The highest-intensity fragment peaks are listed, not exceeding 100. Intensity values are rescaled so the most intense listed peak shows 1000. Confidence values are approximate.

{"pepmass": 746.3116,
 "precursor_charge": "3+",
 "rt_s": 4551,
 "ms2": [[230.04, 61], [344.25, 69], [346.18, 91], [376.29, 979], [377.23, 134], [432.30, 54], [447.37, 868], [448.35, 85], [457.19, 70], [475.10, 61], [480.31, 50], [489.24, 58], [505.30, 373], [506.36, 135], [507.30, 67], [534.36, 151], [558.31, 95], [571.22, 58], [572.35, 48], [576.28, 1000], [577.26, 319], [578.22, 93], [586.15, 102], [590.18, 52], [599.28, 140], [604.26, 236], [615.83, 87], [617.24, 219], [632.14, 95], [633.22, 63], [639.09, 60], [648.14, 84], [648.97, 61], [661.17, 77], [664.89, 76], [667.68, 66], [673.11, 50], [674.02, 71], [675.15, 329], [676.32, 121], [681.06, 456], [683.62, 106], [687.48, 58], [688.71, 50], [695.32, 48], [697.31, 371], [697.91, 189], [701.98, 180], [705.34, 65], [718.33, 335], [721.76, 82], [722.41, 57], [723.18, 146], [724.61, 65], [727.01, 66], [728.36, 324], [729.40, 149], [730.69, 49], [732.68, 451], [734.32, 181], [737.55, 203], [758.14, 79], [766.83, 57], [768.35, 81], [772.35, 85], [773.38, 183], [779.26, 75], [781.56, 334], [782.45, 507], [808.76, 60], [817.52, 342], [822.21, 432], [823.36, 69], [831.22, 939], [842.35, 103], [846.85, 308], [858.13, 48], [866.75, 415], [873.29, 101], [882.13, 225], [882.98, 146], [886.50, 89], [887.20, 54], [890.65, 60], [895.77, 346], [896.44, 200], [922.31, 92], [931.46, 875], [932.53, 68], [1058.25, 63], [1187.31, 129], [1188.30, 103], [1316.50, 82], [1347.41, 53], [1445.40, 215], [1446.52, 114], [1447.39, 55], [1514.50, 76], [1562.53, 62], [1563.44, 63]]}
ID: [TMT6plex]-EDAGAVC[Carbamidomethyl]S[Phospho]ES[Phospho]S[Phospho]VTVK[TMT6plex] [95%]
Mods: a TMT 6/10/11-plex tag on the N-terminus, carbamidomethylation on C7, phosphorylation on S8, phosphorylation on S10, phosphorylation on S11 and a TMT 6/10/11-plex tag on K15 | Theoretical neutral mass: 2235.9179 Da | Explained intensity: 41% | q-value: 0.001 | Protein: Isoform 6 of T-cell differentiation antigen CD6 (CD6, P30203-6) | Position in protein: 253-267 | Taxon: Homo sapiens | Neutral mass: 2235.913 Da | Order not fixed by the main ion series: E1-A3, G4-A5, C7-E9
Marked peaks: 376.29 y1, 377.23 y1 isotope, 475.10 y2, 505.30 y6++, 558.31 y3-H2O, 576.28 y3, 577.26 y3 isotope, 604.26 y8-H3PO4++, 673.11 b5, 675.15 y4, 676.32 y4 isotope, 732.68 b11-H3PO4++, 772.35 b6, 781.56 b11++, 822.21 b12-H2O++, 831.22 b12++, 842.35 y5, 846.85 y12++, 922.31 b14-H2O++, 931.46 b14++, 1562.53 b11

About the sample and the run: The sample was taken from Homo sapiens. Recorded for this sample: strain: HEK293T; material: cells; extract: phosphopeptide enrichment (Fe-NTA); fraction: 2. The sample was digested using trypsin. MS2 spectra: CID, acquired on Orbitrap Fusion Lumos. The fragment scans are low resolution (about ±0.5 m/z).